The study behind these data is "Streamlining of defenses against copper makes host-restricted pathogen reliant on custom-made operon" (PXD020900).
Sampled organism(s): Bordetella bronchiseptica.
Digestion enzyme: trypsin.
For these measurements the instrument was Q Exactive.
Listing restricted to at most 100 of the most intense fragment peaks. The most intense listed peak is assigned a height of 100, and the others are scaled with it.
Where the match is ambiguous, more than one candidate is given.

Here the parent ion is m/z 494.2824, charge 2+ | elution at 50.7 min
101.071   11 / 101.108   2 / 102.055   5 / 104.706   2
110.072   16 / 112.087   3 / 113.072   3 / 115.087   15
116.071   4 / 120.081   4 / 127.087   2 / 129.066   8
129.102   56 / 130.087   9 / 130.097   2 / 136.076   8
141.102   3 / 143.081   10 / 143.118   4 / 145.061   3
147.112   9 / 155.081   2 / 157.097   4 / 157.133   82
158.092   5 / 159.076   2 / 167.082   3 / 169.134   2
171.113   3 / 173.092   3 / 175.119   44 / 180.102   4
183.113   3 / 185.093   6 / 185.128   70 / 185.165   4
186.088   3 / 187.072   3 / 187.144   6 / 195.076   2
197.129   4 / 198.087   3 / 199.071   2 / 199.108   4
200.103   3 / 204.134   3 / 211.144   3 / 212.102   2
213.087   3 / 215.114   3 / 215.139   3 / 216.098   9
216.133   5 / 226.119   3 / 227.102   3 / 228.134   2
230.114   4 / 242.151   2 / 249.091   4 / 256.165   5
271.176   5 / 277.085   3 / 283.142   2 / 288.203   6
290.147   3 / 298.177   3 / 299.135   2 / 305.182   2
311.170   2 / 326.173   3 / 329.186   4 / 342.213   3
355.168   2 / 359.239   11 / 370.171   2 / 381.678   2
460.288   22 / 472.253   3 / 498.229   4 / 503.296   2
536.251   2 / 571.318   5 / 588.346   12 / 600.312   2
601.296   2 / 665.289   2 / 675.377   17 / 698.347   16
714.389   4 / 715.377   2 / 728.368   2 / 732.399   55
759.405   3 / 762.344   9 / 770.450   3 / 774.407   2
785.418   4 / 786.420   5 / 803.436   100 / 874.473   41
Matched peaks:
175.119,y1 +R
288.203,y2 +I
359.239,y3 +A
460.288,y4 +T
588.346,y5 +Q
675.377,y6 +S
732.399,y7 +G
803.436,y8 +A
874.473,y9 +A
185.128,b2 +LA
256.165,b3 +A
158.092,y1-17
271.176,y2-17
342.213,y3-17
571.318,y5-17
329.186,y6-18^2
714.389,y7-18
715.377,y7-17
785.418,y8-18
157.133,a2
115.087,int AA-28
129.066,int AG
143.081,int AA
145.061,int GS
155.081,int TA-18
173.092,int TA
198.087,int SQ-18
200.103,int AAG
212.102,int QT-18
216.098,int SQ
230.114,int QT
101.071,imm(Q)
112.087,imm(R-17)
Match: LAAGSQTAIR (prob. 99%)
Mass error: -0.7 ppm
Bonds covered: 9 of 9